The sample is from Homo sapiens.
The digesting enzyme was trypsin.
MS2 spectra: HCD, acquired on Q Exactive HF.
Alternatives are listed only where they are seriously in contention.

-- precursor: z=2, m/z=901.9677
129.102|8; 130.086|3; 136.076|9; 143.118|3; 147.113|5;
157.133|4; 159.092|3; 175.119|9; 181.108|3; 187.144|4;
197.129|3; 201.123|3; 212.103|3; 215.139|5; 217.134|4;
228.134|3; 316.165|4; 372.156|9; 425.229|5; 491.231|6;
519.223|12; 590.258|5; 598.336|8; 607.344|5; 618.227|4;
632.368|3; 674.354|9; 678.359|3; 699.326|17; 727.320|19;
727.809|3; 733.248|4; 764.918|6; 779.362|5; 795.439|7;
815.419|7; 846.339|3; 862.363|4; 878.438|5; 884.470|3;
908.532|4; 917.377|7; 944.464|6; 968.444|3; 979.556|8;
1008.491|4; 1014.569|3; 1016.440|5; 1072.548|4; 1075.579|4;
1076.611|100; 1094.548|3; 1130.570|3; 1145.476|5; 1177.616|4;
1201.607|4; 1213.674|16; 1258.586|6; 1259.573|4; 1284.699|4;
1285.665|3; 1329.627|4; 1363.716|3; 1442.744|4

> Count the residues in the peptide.
A total of 16 residues.

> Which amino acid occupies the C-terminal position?
Arginine, R.

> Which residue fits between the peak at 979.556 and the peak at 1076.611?
The peaks are 97.055 apart, matching proline (P) with residue mass 97.053.

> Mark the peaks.
| m/z | ion |
|---|---|
| 175.12 | y(1) |
| 632.37 | y(6) |
| 795.44 | y(7) |
| 908.53 | y(8) |
| 979.56 | y(9) |
| 1076.61 | y(10) |
| 1213.67 | y(11) |
| 607.34 | y(11)(2+) |
| 1284.70 | y(12) |
| 764.92 | y(14)(2+) |
| 372.16 | b(3) |
| 519.22 | b(4) |
| 590.26 | b(5) |
| 727.32 | b(6) |
| 1008.49 | b(9) |
| 1258.59 | b(11) |
| 598.34 | y(11)-18(2+) |
| 491.23 | a(4) |
| 699.33 | a(6) |
| 201.12 | int SL |
| 316.17 | int PFA |
| 136.08 | immonium Y |

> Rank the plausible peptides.
1) [Gln->pyro-Glu]-QYPFAHPAIYSLLSGR (99%)

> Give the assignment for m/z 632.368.
The m/z 632.368 peak is y(6), meaning the last 6 residues (SLLSGR), charge 1+.

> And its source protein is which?
Guanine nucleotide exchange protein SMCR8 (SMCR8, Q8TEV9), residues 716 to 731.

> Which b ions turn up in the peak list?
b3, b4, b5, b6, b9 and b11.

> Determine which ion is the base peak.
You are looking at y(10) at m/z 1076.611, which corresponds to the last 10 residues (PAIYSLLSGR), charge 1+.